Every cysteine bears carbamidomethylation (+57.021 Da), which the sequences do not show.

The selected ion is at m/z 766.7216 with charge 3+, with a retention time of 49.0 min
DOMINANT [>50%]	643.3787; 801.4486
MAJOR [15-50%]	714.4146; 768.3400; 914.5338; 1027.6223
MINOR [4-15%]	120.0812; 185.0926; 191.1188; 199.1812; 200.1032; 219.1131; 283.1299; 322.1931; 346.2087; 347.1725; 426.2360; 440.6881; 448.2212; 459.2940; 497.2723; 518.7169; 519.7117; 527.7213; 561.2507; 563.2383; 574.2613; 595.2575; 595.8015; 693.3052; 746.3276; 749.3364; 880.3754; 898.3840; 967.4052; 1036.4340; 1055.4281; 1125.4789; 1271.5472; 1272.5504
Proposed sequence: AFQTM[Oxidation]ATMSSAQLISAPSLQAK
Confidence: 85%
Other possibilities: AFQTMATM[Oxidation]SSAQLISAPSLQAK (10%)
Mods: oxidation on M5
Molecular formula: C98H164N26O33S2
Theoretical neutral mass: 2297.1396 Da
Share of listed intensity explained: 81%
Cleavages seen: 12 of 21
Protein match: Transcriptional enhancer factor TEF-4 (TEAD2, Q15562)
Location: 128-149
Protein's organism: Homo sapiens
Neutral mass: 2297.143 Da
Order not fixed by the main ion series: A1-F2, A6-M8, S9-Q12, P17-S18, Q20-K22
Ions assigned, taking the likeliest candidate: 120.0812 [imm. F] | 185.0926 [internal-PS] | 191.1188 [a2] | 200.1032 [internal-AQ] | 219.1131 [b2] | 322.1931 [y6(2+)] | 346.2087 [y3] | 347.1725 [b3] | 426.2360 [internal-PSLQ] | 448.2212 [b4] | 459.2940 [y4] | 497.2723 [internal-PSLQA] | 595.2575 [b5] | 643.3787 [y6] | 714.4146 [y7] | 749.3364 [b7-18] | 801.4486 [y8] | 880.3754 [b8-18] | 898.3840 [b8] | 914.5338 [y9] | 967.4052 [b9-18] | 1027.6223 [y10] | 1055.4281 [b10-17] | 1125.4789 [b11-18] | 1271.5472 [b12] | 1272.5504 [b12 13C]

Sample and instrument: Sample species: Homo sapiens. Enzyme used for proteolysis: trypsin. These are HCD spectra.